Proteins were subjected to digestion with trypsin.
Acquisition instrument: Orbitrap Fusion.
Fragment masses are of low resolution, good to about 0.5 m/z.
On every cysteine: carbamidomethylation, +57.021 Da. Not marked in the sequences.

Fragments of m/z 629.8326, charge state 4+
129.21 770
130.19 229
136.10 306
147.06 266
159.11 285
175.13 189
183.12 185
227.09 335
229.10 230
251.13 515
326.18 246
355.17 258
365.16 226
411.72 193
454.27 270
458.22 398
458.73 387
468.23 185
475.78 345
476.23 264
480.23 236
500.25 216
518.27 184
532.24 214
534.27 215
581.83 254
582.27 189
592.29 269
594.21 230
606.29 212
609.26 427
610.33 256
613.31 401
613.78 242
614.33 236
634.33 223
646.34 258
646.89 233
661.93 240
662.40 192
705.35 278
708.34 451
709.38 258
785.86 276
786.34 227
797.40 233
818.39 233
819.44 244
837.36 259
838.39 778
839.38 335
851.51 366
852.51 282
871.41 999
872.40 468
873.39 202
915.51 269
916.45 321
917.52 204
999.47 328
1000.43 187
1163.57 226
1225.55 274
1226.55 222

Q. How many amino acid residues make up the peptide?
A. Length: 21 residues.

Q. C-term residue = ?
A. K, lysine.

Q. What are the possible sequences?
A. KPLDVHLM(+15.99)IVEPEKYVEDFAK - 99%

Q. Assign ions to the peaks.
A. immonium Y at 136.10, y1+ at 147.06, y3++ at 183.12, y3+ at 365.16, b4+ at 454.27, b8++ at 475.78, y4+ at 480.23, y8++ at 500.25, b9++ at 532.24, b10++ at 581.83, y5-NH3+ at 592.29, y5+ at 609.26, y10++ at 613.31, b11++ at 646.34, a6+ at 662.40, y6+ at 708.34, y6+ iso1 at 709.38, y7+ at 871.41, y7+ iso1 at 872.40, y8+ at 999.47, y8+ iso1 at 1000.43, y10+ at 1225.55, y10+ iso1 at 1226.55

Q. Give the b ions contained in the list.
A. b4, b8, b9, b10 and b11.

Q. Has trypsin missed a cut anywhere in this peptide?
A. Yes; the enzyme missed 1, after K14.